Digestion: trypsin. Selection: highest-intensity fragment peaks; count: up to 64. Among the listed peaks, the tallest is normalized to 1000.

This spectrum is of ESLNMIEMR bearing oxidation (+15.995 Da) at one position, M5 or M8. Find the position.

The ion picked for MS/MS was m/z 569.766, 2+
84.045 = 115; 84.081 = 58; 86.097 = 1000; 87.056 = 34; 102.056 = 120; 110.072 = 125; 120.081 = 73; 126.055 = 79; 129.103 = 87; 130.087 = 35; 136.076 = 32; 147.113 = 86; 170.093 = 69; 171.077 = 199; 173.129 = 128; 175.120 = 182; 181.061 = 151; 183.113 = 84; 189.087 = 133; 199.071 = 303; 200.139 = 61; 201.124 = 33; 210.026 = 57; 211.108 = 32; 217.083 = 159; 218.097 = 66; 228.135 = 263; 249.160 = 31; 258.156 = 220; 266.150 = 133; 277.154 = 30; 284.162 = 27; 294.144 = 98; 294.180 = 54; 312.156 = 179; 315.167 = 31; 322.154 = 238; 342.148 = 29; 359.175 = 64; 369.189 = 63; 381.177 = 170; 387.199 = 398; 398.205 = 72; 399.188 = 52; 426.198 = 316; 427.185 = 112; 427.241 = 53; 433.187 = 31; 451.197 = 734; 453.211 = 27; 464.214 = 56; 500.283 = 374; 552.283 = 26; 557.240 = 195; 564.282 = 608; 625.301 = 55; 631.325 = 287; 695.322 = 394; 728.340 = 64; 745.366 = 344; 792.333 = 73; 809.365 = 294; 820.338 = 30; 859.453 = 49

Site assignment: M8 (ESLNMIEM(+15.99)R). The site that agrees with y2 at 322.154, y3 at 451.197 and y4 at 564.282 is M8 and not M5.

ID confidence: confident
Peak identities:
  84.045 Imm-E-H2O
  86.097 Imm-L/I
  87.056 Imm-N
  102.056 a1
  173.129 internal SL-CO
  175.120 y1
  183.113 internal SL-H2O
  189.087 a2
  199.071 b2-H2O
  200.139 internal LN-CO
  201.124 internal SL
  217.083 b2
  228.135 internal LN
  258.156 y2-CH4SO
  312.156 b3-H2O
  315.167 internal SLN
  322.154 y2
  359.175 internal LNM
  387.199 y3-CH4SO
  426.198 b4-H2O
  427.185 b4-NH3
  433.187 y3-H2O
  451.197 y3
  453.211 y7-NH3^2
  500.283 y4-CH4SO
  557.240 b5-H2O
  564.282 y4
  631.325 y5-CH4SO
  695.322 y5
  745.366 y6-CH4SO
  792.333 y6-NH3
  809.365 y6